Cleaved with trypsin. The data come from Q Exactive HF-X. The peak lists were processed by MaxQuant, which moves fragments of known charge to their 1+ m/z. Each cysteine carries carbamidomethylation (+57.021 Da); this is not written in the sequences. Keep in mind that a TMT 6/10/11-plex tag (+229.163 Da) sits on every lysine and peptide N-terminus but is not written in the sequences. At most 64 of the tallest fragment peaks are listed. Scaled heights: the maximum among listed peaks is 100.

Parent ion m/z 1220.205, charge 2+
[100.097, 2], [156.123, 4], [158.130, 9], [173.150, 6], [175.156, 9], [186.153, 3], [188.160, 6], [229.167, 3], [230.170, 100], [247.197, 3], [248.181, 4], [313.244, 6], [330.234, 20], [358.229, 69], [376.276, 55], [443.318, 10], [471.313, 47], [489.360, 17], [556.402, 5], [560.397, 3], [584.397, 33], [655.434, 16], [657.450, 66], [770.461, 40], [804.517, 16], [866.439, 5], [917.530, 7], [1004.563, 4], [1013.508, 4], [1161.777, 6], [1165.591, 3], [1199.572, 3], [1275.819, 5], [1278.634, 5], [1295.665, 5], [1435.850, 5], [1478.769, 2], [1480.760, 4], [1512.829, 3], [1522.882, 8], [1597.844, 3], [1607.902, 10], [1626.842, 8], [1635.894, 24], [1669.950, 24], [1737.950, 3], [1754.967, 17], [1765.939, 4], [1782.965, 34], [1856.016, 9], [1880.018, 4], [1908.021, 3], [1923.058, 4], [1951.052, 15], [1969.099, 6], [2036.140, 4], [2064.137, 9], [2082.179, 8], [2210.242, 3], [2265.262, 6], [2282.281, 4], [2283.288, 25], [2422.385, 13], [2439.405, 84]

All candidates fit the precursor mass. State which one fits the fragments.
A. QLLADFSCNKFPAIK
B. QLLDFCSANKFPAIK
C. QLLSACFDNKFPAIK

Answer: A

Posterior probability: 0.99
Ion assignments:
intact tag 230.170
p 2439.405
b1 358.229
y4 657.450
y1 376.276
b2 471.313
b5 770.461
b11 1782.965
b3 584.397
b10 1635.894
y10 1669.950
a1 330.234
y2 489.360
a11 1754.967
y5 804.517
b4 655.434
b13 1951.052
a2 443.318
a10 1607.902
b14 2064.137
y12 1856.016
y9 1522.882
y14 2082.179
b6 917.530
y6 1161.777
y13 1969.099
y8 1435.850
b9 1278.634
y7 1275.819
a3 556.402
a14 2036.140
b11-NH3 1765.939
a13 1923.058
b12 1880.018
b7 1004.563
y3 560.397